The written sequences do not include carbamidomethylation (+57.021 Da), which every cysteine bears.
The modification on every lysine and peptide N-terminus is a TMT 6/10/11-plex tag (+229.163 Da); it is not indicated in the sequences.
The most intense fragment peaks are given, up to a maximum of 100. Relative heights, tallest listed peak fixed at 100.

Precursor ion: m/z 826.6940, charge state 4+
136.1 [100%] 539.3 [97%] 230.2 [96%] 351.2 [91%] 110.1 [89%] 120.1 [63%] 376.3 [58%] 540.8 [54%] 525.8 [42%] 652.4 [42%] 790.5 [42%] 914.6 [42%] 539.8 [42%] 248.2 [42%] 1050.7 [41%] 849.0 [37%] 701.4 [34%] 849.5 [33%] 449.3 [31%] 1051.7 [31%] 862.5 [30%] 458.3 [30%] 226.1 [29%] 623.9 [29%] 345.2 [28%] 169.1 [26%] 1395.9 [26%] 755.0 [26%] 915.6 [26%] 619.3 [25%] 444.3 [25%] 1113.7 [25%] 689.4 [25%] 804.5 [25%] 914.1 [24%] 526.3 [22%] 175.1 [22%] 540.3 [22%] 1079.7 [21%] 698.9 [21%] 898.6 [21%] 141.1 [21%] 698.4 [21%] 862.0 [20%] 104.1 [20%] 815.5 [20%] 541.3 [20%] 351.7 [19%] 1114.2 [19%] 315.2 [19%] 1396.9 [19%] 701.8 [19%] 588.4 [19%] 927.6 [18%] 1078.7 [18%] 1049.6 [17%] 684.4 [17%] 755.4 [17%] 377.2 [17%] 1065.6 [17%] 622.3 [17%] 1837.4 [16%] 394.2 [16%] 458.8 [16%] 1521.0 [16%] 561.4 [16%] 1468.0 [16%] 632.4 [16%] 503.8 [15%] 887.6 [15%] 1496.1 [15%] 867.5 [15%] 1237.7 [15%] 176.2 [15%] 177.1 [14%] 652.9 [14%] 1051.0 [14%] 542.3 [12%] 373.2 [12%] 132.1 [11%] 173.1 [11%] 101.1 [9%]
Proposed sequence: VRTDITYPAGFMDVISIDKTGENFR [near certain]
Formula: C142[13C]8H237N35[15N]2O44S
Calculated mass: 3302.7375 Da
Mass error: +2.8 ppm
Cleavages seen: 15 of 24
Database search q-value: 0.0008
Organism: Mus musculus
Measured neutral mass: 3302.747 Da
Order not shown by the fragments: V1-D4, I5-T6, S16-D18, K19-T20, E22-F24
Ions assigned:
175.1 y1
622.3 y5
540.8 y7^2
1395.9 y10
698.4 y10^2
755.0 y11^2
804.5 y12^2
862.0 y13^2
927.6 y14^2
1113.7 y18^2
701.4 b4
351.2 b4^2
458.3 b6^2
1078.7 b7
539.8 b7^2
588.4 b8^2
623.9 b9^2
652.4 b10^2
849.0 b13^2
914.1 b21^3
684.4 b4-17
887.6 a6
898.6 b14^2 or b6-17
104.1 imm(M)
120.1 imm(F)
136.1 imm(Y)
1396.9 y10 isotope

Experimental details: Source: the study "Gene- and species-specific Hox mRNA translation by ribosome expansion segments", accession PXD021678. Species sampled: Mus musculus. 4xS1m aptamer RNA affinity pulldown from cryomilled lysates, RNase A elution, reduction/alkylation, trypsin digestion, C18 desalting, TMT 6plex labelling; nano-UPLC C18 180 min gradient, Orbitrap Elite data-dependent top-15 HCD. Digestion enzyme: trypsin. Peptides were fragmented with HCD and the spectra were recorded on LTQ Orbitrap Elite. Low-resolution MS/MS; allow 0.5 m/z on fragment masses.